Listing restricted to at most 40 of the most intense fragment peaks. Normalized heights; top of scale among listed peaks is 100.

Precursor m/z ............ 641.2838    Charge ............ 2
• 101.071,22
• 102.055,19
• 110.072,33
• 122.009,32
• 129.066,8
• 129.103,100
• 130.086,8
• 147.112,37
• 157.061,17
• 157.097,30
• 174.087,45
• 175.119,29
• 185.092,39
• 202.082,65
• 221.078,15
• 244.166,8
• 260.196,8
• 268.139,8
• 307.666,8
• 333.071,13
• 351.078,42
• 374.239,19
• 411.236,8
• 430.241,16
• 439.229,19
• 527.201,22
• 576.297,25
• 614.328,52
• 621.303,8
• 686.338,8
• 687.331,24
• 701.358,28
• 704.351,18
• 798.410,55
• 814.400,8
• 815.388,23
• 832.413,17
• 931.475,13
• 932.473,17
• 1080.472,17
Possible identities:
1. NSC(+45.99)VQQSDNLK | 0.99
PTMs: methylthio (MMTS) blocking on C3
Monoisotopic mass: 1280.5489 Da
Matched intensity: 52%
Cleavages seen: 8 of 10
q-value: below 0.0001
Precursor neutral mass: 1280.553 Da
Residues the ladder does not order: N1-S2, S7-D8
Ion assignments: 101.071 [immonium Q], 129.103 [y1-H2O], 130.086 [y1-NH3], 147.112 [y1], 174.087 [a2], 202.082 [b2], 260.196 [y2], 333.071 [b3-H2O], 351.078 [b3], 374.239 [y3], 576.297 [y5], 686.338 [y6-H2O], 687.331 [y6-NH3], 704.351 [y6], 814.400 [y7-H2O], 815.388 [y7-NH3], 832.413 [y7], 931.475 [y8], 1080.472 [y9]

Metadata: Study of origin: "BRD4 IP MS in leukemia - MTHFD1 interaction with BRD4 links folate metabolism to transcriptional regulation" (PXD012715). Sample: Homo sapiens. The sample: material: nuclear extract of leukemia cells; extract: BRD4 immunopurification, on-bead digest. Digestion was done with trypsin. The fragmentation method was HCD, and the measurements were made on Q Exactive.